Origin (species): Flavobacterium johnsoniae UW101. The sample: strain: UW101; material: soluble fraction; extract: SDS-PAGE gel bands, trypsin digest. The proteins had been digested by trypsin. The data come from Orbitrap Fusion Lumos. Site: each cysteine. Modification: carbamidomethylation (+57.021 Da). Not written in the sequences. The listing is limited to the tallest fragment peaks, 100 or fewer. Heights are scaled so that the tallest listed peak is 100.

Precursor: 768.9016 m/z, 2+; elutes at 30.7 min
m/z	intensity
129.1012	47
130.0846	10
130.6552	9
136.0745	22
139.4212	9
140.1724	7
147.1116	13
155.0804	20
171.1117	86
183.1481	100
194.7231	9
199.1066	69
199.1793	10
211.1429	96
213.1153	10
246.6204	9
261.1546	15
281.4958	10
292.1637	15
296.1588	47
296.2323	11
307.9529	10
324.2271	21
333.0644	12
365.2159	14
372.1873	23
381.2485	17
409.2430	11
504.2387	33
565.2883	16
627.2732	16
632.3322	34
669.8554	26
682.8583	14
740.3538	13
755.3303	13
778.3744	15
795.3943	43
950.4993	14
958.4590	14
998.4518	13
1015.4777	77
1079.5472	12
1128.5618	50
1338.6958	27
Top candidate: (+26)-TAPLIGYYKDQNK (prob. 85%)
Theoretical neutral mass: 1535.7984 Da; Error: -6.3 ppm; Cleavages seen: 10 of 12; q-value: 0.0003; Taxon: Flavobacterium johnsoniae; Precursor neutral mass: 1535.789 Da
Peak annotations:
129.1012: y1-H2O
130.0846: y1-NH3
136.0745: immonium Y
147.1116: y1
171.1117: a2
183.1481: int PL-CO
199.1066: b2
211.1429: int PL
261.1546: y2
292.1637: int YK
296.1588: b3
324.2271: int PLI
372.1873: y3-NH3
381.2485: a4
409.2430: b4
504.2387: y4
632.3322: y5
669.8554: y11++
778.3744: y6-NH3
795.3943: y6
958.4590: y7
998.4518: y8-NH3
1015.4777: y8
1128.5618: y9
1338.6958: y11